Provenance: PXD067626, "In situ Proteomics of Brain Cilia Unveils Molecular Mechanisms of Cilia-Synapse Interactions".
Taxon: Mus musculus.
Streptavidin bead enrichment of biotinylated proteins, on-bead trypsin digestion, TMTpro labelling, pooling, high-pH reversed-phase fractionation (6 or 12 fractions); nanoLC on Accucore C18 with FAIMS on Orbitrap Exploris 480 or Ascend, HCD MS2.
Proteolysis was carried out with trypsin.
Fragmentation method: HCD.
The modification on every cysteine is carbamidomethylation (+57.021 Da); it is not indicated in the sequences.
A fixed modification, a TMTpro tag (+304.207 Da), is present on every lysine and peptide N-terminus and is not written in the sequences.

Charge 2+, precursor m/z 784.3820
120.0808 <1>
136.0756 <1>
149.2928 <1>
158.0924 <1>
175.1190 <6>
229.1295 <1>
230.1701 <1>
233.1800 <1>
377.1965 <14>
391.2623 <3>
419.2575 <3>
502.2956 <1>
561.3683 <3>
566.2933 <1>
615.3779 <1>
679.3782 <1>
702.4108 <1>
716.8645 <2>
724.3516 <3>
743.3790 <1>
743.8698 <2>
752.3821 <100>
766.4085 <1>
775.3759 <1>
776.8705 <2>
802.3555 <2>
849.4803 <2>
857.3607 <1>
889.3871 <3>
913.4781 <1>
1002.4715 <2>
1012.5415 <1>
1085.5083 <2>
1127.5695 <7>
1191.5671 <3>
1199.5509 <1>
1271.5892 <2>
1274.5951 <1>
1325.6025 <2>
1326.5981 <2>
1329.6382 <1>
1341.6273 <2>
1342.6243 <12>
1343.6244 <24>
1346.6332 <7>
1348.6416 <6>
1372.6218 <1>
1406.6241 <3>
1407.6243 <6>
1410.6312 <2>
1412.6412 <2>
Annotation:
y1 +R	175.1190
y3 +MA	377.1965
y6 +FYD	802.3555
y7 +S	889.3871
y8 +I	1002.4715
b1 +N	419.2575
b2 +M(ox)	566.2933
b3 +I	679.3782
b4 +S	766.4085
b5 +F	913.4781
b7 +YD	1191.5671
y1-NH3	158.0924
y2-NH3	229.1295
y9-CH4SO	1085.5083
b2-CH4SO	502.2956
b3-CH4SO	615.3779
b4-CH4SO	702.4108
b5-CH4SO	849.4803
b6-CH4SO	1012.5415
b7-CH4SO	1127.5695
b9-CH4SO	1329.6382
a1	391.2623
p-CH4SO++	752.3821
p-H2O++	775.3759
immonium F	120.0808
immonium Y	136.0756
Proposed peptides: {"NM(ox)ISFYDMAR": "99%"}
Modified residues: oxidation on M2; Molecular formula: C62[13C]7H107N15[15N]2O20S2; Theoretical neutral mass: 1566.7495 Da; Mass error: -0.1 ppm; Explained intensity: 64%; Cleavages seen: 7 of 9; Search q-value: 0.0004; Specificity: one end was not made by the enzyme